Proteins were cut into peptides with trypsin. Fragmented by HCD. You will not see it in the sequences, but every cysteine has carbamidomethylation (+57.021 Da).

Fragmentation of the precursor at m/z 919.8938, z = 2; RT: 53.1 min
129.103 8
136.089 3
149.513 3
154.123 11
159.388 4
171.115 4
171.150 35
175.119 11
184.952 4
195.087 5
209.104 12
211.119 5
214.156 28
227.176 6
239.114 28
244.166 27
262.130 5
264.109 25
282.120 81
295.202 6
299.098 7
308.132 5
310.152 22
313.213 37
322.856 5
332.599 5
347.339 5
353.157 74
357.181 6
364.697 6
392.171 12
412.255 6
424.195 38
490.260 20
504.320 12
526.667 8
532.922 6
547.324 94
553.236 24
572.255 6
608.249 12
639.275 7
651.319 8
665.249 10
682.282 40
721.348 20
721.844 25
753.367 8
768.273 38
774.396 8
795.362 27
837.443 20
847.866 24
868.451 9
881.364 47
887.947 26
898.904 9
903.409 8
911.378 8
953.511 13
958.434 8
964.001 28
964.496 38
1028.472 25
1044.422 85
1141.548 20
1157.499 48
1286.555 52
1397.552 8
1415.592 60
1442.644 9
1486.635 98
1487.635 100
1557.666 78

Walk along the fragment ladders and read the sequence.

For precursor m/z 919.8938 and charge 2+: neutral mass 1837.773 Da.

y ladder (C-terminus first), start = water + proton (19.018):
y1 175.119: +156.101 = R
y3 392.171: +217.052 = a gap that may be C(+57.02) + G (this step gives no order)
y5 608.249: +216.078 = a gap that may be D + T, or E + S (this step gives no order)
y6 768.273: +160.024 = C(+57.02)
y7 881.364: +113.091 = L/I
y8 1044.422: +163.058 = Y
y9 1157.499: +113.077 = L/I
y10 1286.555: +129.056 = E
y11 1415.592: +129.037 = E
y12 1486.635: +71.043 = A
y13 1557.666: +71.031 = A
MH+ - last y ion: 281.11 = a gap, not read here

Reading from the N-terminal end, the b series starts at a proton (1.007):
b? 282.120: +281.113 = a gap, not read here
b? 353.157: +71.037 = A
b? 424.195: +71.038 = A
b? 553.236: +129.041 = E
b? 682.282: +129.046 = E
b? 795.362: +113.080 = L/I
b? 958.434: +163.072 = Y

The steps fix [281.113 Da]AAEELYLC[216.078 Da][217.052 Da]R, where a mass stands for residues that they leave open. L stands for leucine or isoleucine, which have the same mass.

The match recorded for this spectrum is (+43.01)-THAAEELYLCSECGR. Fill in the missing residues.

281.113 Da is (+43.01)-TH, whose residues add up to 281.112.
216.078 Da is SE, whose residues add up to 216.075.
217.052 Da is C(+57.02)G, whose residues add up to 217.052.
Total: 1837.772 Da calculated, 1837.773 Da from the precursor.

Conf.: 99%
Peak annotations: 175.119 = y1 | 392.171 = y3 | 608.249 = y5 | 768.273 = y6 | 881.364 = y7 | 1044.422 = y8 | 1157.499 = y9 | 1286.555 = y10 | 1415.592 = y11 | 1486.635 = y12 | 1557.666 = y13 | 847.866 = y14^2+ | 282.120 = b2 | 353.157 = b3 | 424.195 = b4 | 553.236 = b5 | 682.282 = b6 | 795.362 = b7 | 958.434 = b8 | 264.109 = b2-H2O | 911.378 = precursor-NH3^2+ | 209.104 = internal-HA | 1487.635 = y12 isotope